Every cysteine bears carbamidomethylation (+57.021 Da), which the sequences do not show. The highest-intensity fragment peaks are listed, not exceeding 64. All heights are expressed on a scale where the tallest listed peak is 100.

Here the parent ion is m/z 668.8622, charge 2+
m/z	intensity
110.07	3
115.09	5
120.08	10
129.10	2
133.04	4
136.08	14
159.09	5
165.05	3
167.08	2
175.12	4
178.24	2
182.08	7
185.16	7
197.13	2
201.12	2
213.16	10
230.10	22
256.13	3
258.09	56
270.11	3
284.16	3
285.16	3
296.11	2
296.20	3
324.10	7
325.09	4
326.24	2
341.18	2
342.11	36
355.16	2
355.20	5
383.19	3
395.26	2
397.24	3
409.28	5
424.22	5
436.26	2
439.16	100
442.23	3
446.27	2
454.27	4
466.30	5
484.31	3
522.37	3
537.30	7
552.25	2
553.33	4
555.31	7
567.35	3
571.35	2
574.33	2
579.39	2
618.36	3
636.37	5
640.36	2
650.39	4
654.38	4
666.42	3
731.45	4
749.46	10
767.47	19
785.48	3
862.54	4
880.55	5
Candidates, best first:
* VLLGTSLTIPCY (99%)
PTMs: only the fixed ones
Elemental formula: C61H101N13O18S
Theoretical neutral mass: 1335.7108 Da
Precursor error: -0.7 ppm
Explained intensity: 66%
Protein: Aggrecan core protein (ACAN, P16112)
Protein's organism: Homo sapiens
Peptide ends: one end was not made by the enzyme
Fragment annotation: 133.04 -> C(cam) immonium, 136.08 -> Y immonium, 182.08 -> y1, 185.16 -> a2, 201.12 -> internal-SL, 213.16 -> b2, 230.10 -> internal-PC-CO, 258.09 -> internal-PC, 324.10 -> y2-H2O, 326.24 -> b3, 342.11 -> y2, 439.16 -> y3, 466.30 -> b5-H2O, 484.31 -> b5, 552.25 -> y4, 553.33 -> b6-H2O, 571.35 -> b6, 666.42 -> b7-H2O, 767.47 -> b8-H2O, 785.48 -> b8, 880.55 -> b9-H2O

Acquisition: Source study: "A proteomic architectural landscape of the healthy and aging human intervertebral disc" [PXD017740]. Sample origin: Homo sapiens. Protease for the digest: trypsin. The measurements used Orbitrap Fusion Lumos as the mass spectrometer and HCD for fragmentation.